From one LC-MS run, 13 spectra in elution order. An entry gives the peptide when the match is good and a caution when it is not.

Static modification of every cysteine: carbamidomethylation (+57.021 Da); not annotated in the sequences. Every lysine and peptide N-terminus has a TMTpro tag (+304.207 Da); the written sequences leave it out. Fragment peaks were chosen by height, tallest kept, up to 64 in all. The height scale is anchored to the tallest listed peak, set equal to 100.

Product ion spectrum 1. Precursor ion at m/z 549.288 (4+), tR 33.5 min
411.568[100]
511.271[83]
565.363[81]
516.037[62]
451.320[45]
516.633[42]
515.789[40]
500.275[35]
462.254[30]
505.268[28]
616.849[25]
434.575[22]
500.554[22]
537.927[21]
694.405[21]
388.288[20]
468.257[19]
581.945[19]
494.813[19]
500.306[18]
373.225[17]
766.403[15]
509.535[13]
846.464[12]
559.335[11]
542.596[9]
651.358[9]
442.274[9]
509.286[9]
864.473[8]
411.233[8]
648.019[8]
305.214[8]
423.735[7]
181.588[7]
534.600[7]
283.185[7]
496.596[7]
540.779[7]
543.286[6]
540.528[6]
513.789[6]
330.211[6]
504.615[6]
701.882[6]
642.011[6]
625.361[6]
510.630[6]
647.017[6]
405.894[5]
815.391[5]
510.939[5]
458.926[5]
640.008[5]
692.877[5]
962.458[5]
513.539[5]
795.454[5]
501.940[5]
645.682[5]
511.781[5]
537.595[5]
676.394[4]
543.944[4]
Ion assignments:
y2^2	283.185
whole tag	305.214
b3^3	330.211
b4^3	373.225
b5^3	411.568
b1	442.274
y1	451.320
b3^2	494.813
b4^2	559.335
y2	565.363
b9^3	581.945
b5^2	616.849
b6-H3PO4^2	651.358
y3-H2O	676.394
y3	694.405
b7-H3PO4^2	701.882
b8-H3PO4^2	766.403
y4	795.454
b8^2	815.391
y5-H3PO4	864.473
y5	962.458
Suggested sequence: HNKEDS(+79.97)TENK
Conf.: firm
Calculated mass: 2193.1249 Da
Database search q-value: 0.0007

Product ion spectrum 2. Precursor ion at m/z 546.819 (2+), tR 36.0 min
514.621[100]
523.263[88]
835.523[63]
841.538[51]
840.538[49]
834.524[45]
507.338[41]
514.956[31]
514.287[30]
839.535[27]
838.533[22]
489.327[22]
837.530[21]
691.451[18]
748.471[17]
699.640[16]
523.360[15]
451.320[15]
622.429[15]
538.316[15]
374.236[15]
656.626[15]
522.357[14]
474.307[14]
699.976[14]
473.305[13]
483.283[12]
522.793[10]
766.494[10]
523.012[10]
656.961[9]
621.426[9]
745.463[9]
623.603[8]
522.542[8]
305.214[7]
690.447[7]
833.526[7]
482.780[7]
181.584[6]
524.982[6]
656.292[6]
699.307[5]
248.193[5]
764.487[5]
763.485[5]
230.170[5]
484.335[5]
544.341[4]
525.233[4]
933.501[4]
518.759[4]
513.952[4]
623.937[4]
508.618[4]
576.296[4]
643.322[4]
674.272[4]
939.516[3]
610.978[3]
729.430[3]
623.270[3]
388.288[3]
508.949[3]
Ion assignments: none made
Suggested sequence: no reliable match

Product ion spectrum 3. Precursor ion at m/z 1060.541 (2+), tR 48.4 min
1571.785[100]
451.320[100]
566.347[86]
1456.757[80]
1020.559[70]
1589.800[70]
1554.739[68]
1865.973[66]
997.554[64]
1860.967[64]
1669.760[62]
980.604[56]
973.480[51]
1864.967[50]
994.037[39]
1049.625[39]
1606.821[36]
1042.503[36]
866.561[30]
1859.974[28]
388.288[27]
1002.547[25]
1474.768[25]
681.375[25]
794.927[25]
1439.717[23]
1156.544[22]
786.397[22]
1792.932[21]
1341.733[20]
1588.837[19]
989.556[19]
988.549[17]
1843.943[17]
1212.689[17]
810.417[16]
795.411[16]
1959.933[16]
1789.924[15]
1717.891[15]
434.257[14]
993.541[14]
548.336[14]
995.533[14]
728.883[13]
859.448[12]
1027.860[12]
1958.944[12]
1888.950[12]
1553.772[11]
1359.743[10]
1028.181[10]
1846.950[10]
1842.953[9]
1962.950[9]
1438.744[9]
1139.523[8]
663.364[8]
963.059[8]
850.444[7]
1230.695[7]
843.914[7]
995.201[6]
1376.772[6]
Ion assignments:
b1	434.257
y1	451.320
y2-H2O	548.336
y2	566.347
y3-H2O	663.364
y3	681.375
b7-H3PO4^2	728.883
b8-H3PO4^2	786.397
y8-H3PO4^2	794.927
y4	810.417
y8^2	843.914
b2	866.561
y5	973.480
b3	980.604
y6-H3PO4	1042.503
b4-H3PO4	1049.625
y7-H3PO4	1156.544
b5-H3PO4	1212.689
b6-H3PO4	1341.733
b6	1439.717
b7-H3PO4	1456.757
b7	1554.739
b8-H3PO4	1571.785
y8-H3PO4	1588.837
b8	1669.760
Suggested sequence: EKNS(+79.97)YEDDK
Conf.: firm
Calculated mass: 2119.0656 Da
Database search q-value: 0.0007

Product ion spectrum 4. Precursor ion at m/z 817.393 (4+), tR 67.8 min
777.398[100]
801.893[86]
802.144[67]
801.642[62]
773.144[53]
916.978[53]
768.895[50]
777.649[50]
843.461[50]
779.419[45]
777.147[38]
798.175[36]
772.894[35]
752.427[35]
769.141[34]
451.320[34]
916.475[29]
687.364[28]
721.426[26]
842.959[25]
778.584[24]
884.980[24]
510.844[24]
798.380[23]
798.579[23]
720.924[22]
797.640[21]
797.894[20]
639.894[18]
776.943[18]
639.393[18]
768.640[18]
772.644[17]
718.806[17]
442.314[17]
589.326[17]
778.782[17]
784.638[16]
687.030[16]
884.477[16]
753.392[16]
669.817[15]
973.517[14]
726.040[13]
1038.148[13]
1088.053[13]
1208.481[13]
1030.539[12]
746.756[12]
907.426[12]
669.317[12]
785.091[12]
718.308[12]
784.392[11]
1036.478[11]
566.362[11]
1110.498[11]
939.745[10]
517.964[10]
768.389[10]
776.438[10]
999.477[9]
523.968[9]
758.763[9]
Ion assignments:
y2^2	442.314
y1	451.320
y3^2	510.844
y7^3	523.968
y4-NH3^2	566.362
b3-H3PO4	589.326
y5^2	639.393
y5^2 M+1	639.894
y11^3	687.030
y11^3 M+1	687.364
y6^2	720.924
y6^2 M+1	721.426
y13^3	768.389
y7-H2O^2	776.438
y7-NH3^2	776.943
y8^2	842.959
y8^2 M+1	843.461
y9-CH4SO^2	884.477
y9-CH4SO^2 M+1	884.980
y9^2	916.475
y9^2 M+1	916.978
b7-H3PO4	1110.498
b7	1208.481
Suggested sequence: TNS(+79.97)YNEDNLM(+15.99)DEYEQHKK
Conf.: fair
Also possible: T(+79.97)NSYNEDNLM(+15.99)DEYEQHKK (speculative); TNSY(+79.97)NEDNLM(+15.99)DEYEQHKK (speculative)
Localization is not certain.

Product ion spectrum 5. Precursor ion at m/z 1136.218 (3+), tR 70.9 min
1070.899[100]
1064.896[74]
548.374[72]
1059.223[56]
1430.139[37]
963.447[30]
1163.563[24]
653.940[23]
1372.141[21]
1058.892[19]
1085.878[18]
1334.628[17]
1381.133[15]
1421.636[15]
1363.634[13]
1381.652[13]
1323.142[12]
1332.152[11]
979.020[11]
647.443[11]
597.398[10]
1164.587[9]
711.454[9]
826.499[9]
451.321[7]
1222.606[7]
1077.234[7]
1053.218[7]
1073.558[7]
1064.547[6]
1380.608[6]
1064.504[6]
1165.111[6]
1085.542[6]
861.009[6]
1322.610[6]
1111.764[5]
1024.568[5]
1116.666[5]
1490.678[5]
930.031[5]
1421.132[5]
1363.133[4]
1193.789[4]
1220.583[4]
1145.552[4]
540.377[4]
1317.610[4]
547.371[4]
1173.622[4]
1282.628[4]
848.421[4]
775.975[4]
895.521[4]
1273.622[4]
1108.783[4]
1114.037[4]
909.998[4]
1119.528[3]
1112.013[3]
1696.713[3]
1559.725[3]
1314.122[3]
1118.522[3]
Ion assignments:
y1	451.321
y4^2	540.377
y2	548.374
y5^2	597.398
y3	647.443
y6^2	653.940
y7^2	711.454
y8^2	775.975
y9^2	826.499
b5	848.421
y10-H3PO4^2	861.009
y10^2	909.998
b6	963.447
b7	1064.504
y14-H3PO4^2	1073.558
y14-NH3^2	1114.037
b8-H2O	1145.552
b8	1163.563
y16-H3PO4^2	1173.622
y5	1193.789
b9	1220.583
y16^2	1222.606
b10-NH3	1317.610
b10	1334.628
b19^2	1380.608
b20-H2O^2	1421.132
b20-H2O^2 M+1	1421.636
b20^2	1430.139
b12-H3PO4	1490.678
Suggested sequence: NSNNNDTVGNSS(+79.97)S(+79.97)TEDINKVPK
Conf.: fair
Also possible: NSNNNDTVGNS(+79.97)SS(+79.97)TEDINKVPK (speculative); NSNNNDTVGNSS(+79.97)ST(+79.97)EDINKVPK (speculative)
Localization is not certain.

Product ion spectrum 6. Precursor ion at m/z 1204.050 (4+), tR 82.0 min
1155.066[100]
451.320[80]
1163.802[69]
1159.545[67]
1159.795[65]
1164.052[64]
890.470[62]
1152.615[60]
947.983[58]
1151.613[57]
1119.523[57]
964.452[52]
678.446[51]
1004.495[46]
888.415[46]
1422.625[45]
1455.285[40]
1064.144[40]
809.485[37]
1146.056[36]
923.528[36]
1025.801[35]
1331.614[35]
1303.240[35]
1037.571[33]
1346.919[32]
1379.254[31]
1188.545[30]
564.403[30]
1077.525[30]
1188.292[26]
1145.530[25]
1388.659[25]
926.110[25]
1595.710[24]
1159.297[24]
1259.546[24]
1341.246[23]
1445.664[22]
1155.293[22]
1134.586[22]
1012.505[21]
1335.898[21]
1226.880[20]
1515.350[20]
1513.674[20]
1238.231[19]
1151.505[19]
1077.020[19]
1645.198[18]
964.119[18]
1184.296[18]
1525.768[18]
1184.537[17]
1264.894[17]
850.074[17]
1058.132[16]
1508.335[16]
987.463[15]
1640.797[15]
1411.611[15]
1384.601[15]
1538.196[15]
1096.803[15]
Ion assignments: none made
Suggested sequence: unknown

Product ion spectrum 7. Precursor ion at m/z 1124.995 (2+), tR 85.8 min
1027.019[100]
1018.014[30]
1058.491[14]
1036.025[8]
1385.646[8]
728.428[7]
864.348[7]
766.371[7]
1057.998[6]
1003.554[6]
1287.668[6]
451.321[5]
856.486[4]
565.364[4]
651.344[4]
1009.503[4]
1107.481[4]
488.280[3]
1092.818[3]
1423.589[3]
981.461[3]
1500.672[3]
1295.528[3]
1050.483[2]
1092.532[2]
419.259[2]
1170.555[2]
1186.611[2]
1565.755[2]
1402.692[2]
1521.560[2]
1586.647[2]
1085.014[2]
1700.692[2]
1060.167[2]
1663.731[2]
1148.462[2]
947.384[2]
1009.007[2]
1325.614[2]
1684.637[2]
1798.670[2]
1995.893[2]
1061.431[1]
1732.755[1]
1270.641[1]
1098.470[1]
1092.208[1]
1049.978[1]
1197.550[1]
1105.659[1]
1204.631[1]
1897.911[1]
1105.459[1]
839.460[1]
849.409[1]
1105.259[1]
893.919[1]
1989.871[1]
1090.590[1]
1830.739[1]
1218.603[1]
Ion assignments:
b1	419.259
y1	451.321
b2-H3PO4	488.280
y2	565.364
b3-H3PO4	651.344
y3	728.428
b4-H3PO4	766.371
y4-NH3	839.460
y4	856.486
b4	864.348
b5-H3PO4	947.384
y5	1003.554
b6-H3PO4	1061.431
y6	1090.590
b7-H3PO4	1148.462
y7-H2O	1186.611
y7	1204.631
y8-H3PO4	1287.668
b8-H3PO4	1295.528
y8	1385.646
y9-H3PO4	1402.692
b9-H3PO4	1423.589
y9	1500.672
b9	1521.560
y10-H3PO4	1565.755
b10-H3PO4	1586.647
y10	1663.731
b10	1684.637
b11-H3PO4	1700.692
y11-H3PO4	1732.755
b11	1798.670
y11	1830.739
Suggested sequence: NS(+79.97)YDT(+79.97)NSFQYNK
Conf.: fair
Also possible: NS(+79.97)YDTNS(+79.97)FQYNK (speculative)
Localization is not certain.

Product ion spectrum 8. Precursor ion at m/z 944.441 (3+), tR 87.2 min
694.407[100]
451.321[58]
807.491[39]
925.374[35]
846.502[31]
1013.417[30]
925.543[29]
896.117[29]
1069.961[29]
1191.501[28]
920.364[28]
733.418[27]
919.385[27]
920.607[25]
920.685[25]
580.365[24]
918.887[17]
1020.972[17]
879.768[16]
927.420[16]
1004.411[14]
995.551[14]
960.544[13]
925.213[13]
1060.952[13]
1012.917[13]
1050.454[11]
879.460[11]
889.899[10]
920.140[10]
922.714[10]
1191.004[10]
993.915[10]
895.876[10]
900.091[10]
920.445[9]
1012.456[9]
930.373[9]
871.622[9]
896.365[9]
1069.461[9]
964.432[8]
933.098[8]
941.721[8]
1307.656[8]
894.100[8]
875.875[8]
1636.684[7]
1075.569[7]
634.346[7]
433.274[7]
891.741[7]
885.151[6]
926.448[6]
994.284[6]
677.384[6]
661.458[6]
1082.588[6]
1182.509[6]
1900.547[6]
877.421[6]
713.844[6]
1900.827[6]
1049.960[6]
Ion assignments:
b1	433.274
y1	451.321
y2	580.365
b3	634.346
y3-NH3	677.384
y3	694.407
y10^2	713.844
b4	733.418
y4	807.491
b5	846.502
b6	960.544
y6	995.551
y15^2	1049.960
y15^2 M+1	1050.454
b7	1075.569
y7	1082.588
y18-NH3^2	1191.501
b9-H3PO4	1307.656
Suggested sequence: QSNVLNDS(+79.97)YDDNSGMINEK
Conf.: fair
Also possible: QSNVLNDSY(+79.97)DDNSGMINEK (speculative)
Localization is not certain.

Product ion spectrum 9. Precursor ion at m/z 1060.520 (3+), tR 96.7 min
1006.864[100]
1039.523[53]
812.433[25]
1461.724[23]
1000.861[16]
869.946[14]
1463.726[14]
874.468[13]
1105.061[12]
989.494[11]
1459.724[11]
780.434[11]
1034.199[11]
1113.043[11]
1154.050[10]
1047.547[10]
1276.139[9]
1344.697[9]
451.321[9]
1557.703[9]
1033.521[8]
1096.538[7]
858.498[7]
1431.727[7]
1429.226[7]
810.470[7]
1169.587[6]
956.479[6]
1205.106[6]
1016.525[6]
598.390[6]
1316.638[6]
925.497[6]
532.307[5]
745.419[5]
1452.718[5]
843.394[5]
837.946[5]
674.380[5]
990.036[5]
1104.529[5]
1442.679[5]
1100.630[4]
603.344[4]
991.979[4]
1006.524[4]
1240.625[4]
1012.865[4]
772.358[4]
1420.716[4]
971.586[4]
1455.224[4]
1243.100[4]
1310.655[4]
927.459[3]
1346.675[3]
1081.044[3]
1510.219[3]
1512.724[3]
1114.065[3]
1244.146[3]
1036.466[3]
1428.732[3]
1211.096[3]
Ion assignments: none made
Suggested sequence: no reliable match

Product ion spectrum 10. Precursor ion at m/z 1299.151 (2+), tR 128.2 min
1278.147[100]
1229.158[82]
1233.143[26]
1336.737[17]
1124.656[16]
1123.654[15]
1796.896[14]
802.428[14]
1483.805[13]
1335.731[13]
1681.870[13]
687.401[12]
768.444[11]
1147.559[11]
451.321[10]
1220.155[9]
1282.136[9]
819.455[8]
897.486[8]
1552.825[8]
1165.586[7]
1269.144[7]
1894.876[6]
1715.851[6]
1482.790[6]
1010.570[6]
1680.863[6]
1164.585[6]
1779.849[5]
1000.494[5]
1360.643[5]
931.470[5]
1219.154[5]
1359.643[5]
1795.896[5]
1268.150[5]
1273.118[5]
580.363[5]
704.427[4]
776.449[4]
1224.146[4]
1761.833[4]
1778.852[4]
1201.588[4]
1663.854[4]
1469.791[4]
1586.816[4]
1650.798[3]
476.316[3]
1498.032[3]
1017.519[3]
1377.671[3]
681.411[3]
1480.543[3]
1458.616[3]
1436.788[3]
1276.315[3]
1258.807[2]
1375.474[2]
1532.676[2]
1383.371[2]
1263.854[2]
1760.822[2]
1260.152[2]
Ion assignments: none made
Suggested sequence: no peptide assigned

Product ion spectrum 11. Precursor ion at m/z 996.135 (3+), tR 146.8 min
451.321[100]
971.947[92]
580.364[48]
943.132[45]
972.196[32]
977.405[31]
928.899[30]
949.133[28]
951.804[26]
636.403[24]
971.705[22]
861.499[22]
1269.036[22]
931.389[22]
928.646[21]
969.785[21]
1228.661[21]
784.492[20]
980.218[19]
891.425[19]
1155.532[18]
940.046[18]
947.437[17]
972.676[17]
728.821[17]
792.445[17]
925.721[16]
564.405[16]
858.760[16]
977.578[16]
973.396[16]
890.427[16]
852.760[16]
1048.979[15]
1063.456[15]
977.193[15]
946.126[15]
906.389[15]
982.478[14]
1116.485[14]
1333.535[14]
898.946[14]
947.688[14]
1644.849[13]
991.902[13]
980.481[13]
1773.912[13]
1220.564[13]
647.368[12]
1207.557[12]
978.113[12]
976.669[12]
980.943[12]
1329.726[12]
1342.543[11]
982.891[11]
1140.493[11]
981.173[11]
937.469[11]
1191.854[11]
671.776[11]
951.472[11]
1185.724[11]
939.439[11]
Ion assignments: none made
Suggested sequence: unidentified

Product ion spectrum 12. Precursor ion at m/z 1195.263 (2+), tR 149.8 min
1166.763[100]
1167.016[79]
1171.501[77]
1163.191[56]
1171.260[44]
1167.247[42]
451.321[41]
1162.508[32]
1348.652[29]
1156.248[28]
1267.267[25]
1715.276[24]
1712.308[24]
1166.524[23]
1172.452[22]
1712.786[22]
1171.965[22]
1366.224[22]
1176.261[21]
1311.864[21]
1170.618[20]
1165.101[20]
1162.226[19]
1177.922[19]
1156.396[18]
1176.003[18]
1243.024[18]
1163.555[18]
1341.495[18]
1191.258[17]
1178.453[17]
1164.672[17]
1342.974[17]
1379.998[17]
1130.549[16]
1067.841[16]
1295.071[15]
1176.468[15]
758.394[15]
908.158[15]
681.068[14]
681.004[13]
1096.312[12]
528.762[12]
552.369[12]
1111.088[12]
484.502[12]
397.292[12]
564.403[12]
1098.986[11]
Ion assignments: none made
Suggested sequence: no confident match

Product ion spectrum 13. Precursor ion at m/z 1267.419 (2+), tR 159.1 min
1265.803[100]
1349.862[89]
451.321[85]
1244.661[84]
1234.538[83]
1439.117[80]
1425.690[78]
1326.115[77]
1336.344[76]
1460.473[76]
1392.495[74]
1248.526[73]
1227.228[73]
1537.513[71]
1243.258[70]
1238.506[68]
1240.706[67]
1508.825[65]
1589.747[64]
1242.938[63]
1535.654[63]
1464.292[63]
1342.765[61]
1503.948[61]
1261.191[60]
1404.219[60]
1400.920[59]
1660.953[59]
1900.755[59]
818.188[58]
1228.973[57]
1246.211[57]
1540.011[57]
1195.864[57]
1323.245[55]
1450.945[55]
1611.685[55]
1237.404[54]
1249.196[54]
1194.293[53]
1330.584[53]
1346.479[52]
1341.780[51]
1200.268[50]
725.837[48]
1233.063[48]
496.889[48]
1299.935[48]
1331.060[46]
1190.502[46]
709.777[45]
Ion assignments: none made
Suggested sequence: no reliable match

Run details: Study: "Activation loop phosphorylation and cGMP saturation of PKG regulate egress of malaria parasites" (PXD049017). Source species: Plasmodium falciparum 3D7. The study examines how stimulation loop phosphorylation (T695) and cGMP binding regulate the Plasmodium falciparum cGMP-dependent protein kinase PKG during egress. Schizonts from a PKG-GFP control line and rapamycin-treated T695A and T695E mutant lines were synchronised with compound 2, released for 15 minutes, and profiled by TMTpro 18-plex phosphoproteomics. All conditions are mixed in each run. Sample details: strain: 3D7; material: schizonts; treatment: compound 2 for 2 h then washout for 15 min; extract: phosphopeptides (SMOAC TiO2 and Fe-NTA), high pH reversed-phase fraction; tmt mix: PKG-GFP control, pkg T695A and pkg T695E lines (rapamycin treated), 3 biological x 2 technical replicates; fraction: 4. The proteins had been digested by trypsin. Instrument used: Orbitrap Eclipse. Fragmentation used: CID.